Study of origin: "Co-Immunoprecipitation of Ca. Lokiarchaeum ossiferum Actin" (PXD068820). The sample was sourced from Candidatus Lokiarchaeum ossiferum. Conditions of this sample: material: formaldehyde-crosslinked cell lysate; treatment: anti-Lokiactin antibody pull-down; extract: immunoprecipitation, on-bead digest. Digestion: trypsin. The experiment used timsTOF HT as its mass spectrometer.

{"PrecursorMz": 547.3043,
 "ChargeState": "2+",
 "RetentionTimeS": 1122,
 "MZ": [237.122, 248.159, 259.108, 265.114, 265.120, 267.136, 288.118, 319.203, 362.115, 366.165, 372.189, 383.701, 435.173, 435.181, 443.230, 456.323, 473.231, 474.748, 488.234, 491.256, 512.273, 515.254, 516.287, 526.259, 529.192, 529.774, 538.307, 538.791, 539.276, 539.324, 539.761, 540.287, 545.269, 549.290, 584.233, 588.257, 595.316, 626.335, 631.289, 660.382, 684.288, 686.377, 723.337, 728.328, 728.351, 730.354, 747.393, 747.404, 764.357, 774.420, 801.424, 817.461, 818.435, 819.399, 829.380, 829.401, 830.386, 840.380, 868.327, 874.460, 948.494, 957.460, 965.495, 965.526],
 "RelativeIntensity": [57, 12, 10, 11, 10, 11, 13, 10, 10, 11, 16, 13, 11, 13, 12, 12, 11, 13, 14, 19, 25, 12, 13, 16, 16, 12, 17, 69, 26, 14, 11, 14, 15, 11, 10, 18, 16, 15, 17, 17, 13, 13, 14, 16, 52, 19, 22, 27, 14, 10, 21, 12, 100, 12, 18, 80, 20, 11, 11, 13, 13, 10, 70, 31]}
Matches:
1. KFASGNLTQK (high, 90%)
Mods: none; Molecular formula: C48H80N14O15; Monoisotopic mass: 1092.5928 Da; Precursor error: +1.2 ppm; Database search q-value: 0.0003; Precursor neutral mass: 1092.594 Da
Interpreted peaks: 372.189 (int SGNL); 474.748 (y9-NH3^2); 491.256 (b5); 538.307 (precursor-H2O^2); 538.791 (precursor-NH3^2); 747.404 (y7); 801.424 (b8-H2O); 818.435 (y8); 948.494 (y9-NH3); 965.495 (y9)